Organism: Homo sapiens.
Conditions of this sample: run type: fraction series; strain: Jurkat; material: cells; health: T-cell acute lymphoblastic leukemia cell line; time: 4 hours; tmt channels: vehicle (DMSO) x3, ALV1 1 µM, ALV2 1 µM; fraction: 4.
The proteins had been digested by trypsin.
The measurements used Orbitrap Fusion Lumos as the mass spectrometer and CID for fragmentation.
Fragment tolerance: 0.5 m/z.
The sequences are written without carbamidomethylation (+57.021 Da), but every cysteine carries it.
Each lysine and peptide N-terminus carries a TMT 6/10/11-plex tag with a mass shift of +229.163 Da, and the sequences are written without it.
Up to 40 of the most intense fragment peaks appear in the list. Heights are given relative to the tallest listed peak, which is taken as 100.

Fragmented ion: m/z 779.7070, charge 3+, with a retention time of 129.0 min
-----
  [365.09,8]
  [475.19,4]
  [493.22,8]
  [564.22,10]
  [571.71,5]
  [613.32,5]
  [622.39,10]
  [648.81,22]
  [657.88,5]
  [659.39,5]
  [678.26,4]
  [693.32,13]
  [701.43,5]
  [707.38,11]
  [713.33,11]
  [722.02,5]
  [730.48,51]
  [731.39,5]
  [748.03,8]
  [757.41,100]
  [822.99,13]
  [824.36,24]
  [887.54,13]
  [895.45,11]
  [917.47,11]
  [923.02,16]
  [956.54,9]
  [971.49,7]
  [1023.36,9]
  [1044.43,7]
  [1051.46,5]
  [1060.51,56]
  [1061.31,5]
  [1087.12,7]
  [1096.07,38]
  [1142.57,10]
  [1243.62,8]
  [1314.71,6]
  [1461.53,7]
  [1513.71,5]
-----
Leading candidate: ISQTAPEWTAQAMEAQM(ox)AQ
How sure: 0.99
Lower-ranked matches: -
Elemental formula: C96[13C]4H158N25[15N]O34S2 | Monoisotopic mass: 2336.0980 Da | Error: +0.5 ppm | Intensity explained: 86% | Cleavages seen: 14 of 18 | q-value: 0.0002 | From protein: COP9 signalosome complex subunit 4 (COPS4, Q9BT78) | Position in protein: 388-406 | Species: Homo sapiens | Order not shown by the fragments: I1-T4, P6-E7
Peak annotations:
* 757.41 = b12 2+
* 1060.51 = b17 2+
* 730.48 = b5
* 1096.07 = b18 2+
* 824.36 = y7
* 648.81 = b10-H2O 2+
* 923.02 = b15 2+
* 887.54 = b14 2+
* 693.32 = y6
* 822.99 = b13 2+
* 895.45 = y8
* 1142.57 = b8
* 622.39 = b9 2+
* 564.22 = y5
* 1023.36 = y9
* 956.54 = b7
* 1243.62 = b9
* 493.22 = y4
* 365.09 = y3
* 1087.12 = b18-H2O 2+
* 1314.71 = b10
* 1051.46 = b17-H2O 2+
* 659.39 = b4
* 1513.71 = b12
* 731.39 = b5 isotope
* 657.88 = b10 2+
* 722.02 = b11 2+
* 613.32 = b9-H2O 2+
* 475.19 = y4-H2O